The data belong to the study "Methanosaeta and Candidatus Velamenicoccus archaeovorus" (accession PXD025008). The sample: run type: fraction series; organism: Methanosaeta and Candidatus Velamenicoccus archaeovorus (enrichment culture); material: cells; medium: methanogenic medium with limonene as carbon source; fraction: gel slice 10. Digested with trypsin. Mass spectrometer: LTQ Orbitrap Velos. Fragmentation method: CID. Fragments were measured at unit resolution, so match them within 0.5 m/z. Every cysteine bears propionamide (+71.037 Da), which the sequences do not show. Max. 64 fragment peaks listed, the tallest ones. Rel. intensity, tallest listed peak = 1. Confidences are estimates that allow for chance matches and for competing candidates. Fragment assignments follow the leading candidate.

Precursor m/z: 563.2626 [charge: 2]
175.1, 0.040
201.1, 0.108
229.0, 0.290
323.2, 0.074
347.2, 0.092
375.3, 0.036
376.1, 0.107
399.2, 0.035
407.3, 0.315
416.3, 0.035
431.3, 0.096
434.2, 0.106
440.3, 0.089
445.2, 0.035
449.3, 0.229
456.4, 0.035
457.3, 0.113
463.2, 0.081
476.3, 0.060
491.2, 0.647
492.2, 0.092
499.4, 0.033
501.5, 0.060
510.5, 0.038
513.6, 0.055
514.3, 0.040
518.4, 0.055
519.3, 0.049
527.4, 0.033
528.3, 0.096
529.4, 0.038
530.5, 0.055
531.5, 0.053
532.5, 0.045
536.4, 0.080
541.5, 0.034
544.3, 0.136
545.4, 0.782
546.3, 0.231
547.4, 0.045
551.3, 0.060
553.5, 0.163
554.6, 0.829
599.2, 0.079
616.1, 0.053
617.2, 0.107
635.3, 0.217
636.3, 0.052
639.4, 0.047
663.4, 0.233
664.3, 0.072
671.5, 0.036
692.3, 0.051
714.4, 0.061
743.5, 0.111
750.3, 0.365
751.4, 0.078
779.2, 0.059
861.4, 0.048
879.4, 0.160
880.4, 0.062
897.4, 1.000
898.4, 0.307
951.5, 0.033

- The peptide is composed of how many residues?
  Its length is 11 residues.

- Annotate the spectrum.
  175.1	y1 +R
347.2	y3 +GD
434.2	y4 +S
491.2	y5 +G
663.4	y7 +TA
750.3	y8 +S
897.4	y9 +F
449.3	y9(2+)
229.0	b2 +VE
376.1	b3 +F
463.2	b4 +S
635.3	b6 +TA
692.3	b7 +G
779.2	b8 +S
951.5	b10 +GD
416.3	y4-H2O
544.3	y6-H2O
879.4	y9-H2O
440.3	y9-H2O(2+)
445.2	b4-H2O
617.2	b6-H2O
201.1	a2
554.6	prec-H2O(2+)
492.2	y5 isotope
636.3	b6 isotope
898.4	y9 isotope

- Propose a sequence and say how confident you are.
  * VEFSTAGSGDR (99%)

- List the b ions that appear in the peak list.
  b2, b3, b4, b6, b7, b8 and b10.

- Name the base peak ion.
  The peak at m/z 897.4 is y9: the last 9 residues (FSTAGSGDR), charge 1+.

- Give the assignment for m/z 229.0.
  The peak at m/z 229.0 belongs to b2, i.e. the first 2 residues (VE), charge 1+.

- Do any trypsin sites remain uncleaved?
  No missed cleavages.